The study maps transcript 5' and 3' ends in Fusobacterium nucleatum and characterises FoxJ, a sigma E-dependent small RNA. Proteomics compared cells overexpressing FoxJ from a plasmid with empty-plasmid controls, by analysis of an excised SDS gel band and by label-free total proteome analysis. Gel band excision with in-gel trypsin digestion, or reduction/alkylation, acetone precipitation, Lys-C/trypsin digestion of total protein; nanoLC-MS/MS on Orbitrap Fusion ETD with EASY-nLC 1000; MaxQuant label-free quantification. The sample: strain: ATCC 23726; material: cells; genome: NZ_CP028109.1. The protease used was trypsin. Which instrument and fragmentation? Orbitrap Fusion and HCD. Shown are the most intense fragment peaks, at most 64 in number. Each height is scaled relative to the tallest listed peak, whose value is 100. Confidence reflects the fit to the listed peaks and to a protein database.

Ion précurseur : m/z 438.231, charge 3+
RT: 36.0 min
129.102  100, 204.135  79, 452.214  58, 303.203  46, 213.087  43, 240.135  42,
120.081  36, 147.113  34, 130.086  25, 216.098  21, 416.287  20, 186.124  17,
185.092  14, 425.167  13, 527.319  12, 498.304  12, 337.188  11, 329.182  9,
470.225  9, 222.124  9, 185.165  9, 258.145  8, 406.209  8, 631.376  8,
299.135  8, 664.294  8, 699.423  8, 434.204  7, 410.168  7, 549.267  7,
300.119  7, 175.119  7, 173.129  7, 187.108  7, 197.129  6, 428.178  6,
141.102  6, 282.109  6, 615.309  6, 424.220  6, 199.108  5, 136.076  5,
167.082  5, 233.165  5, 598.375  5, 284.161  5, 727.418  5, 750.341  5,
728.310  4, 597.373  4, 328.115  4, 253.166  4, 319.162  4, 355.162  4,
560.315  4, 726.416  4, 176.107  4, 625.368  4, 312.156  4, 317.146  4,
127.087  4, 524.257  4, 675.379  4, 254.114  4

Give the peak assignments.
- y1-18, 129.102
- y1-17, 130.086
- y1, 147.113
- int PD-28, 185.092
- y2-18, 186.124
- y2-17, 187.108
- y2, 204.135
- int PD, 213.087
- int SQ, 216.098
- b2-18, 240.135
- b2, 258.145
- int PDS-18, 282.109
- int PDS, 300.119
- y3, 303.203
- int DPD, 328.115
- int SQI, 329.182
- b3-18, 337.188
- y4, 416.287
- int PDPD, 425.167
- int PDSQ, 428.178
- b4-18, 452.214
- b4, 470.225
- y5-17, 527.319
- b5-18, 549.267
- y6, 631.376
- b6-18, 664.294

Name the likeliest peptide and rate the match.
EKPDPDSQIVGK, probability 99%

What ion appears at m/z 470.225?
m/z 470.225 is assigned as b4, that is, the first 4 residues (EKPD), charge 1+.

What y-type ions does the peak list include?
y1, y2, y3, y4 and y6.

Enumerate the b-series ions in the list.
b2 and b4.

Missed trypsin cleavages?
No, none.